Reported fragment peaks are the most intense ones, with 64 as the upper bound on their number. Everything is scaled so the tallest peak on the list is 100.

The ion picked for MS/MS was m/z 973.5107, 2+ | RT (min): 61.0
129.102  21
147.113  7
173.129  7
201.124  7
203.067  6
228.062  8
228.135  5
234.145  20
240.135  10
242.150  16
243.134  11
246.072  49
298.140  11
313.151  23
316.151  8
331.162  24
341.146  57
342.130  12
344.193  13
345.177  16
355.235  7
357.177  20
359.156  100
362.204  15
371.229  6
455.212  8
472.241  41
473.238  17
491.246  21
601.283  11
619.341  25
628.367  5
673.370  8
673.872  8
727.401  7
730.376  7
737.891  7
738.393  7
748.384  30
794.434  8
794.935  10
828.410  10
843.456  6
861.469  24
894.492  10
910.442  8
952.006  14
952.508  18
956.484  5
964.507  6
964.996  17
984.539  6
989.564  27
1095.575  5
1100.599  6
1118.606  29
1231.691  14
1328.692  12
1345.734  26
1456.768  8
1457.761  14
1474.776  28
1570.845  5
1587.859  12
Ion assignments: 147.11 y1; 234.15 y2; 362.20 y3; 491.25 y4; 619.34 y5; 748.38 y6; 861.47 y7; 989.56 y8; 1118.61 y9; 1231.69 y10; 1345.73 y11; 673.37 y11^2; 1474.78 y12; 737.89 y12^2; 1587.86 y13; 794.43 y13^2; 894.49 y15^2; 246.07 b2; 359.16 b3; 472.24 b4; 601.28 b5; 828.41 b7; 129.10 y1-H2O; 344.19 y3-H2O; 345.18 y3-NH3; 473.24 y4-H2O; 730.38 y6-H2O; 843.46 y7-H2O; 1100.60 y9-H2O; 1456.77 y12-H2O; 1457.76 y12-NH3; 1570.85 y13-NH3; 228.06 b2-H2O; 341.15 b3-H2O; 331.16 a3; 964.51 precursor-H2O^2; 965.00 precursor-NH3^2; 173.13 internal SL-CO; 201.12 internal SL; 228.14 internal NL; 243.13 internal LE; 357.18 internal LEN; 371.23 internal LEK; 673.87 y11^2 13C; 738.39 y12^2 13C; 794.94 y13^2 13C
Ranked matches:
* (carb)-DSLLENLEKIEKEQSK | 0.99
Elemental formula: C82H140N22O32 | Calculated monoisotopic mass: 1945.0004 Da | Precursor mass error: +3.3 ppm | Precursor neutral mass: 1945.007 Da

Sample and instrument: Sample origin: Homo sapiens. Recorded for this sample: clinical group: histologically normal; time: adult; material: natural killer cells; extract: basic reversed-phase peptide fractionation; method: basic reversed-phase fractionation, LTQ Orbitrap Elite; fraction: 14. Ions fragmented via HCD.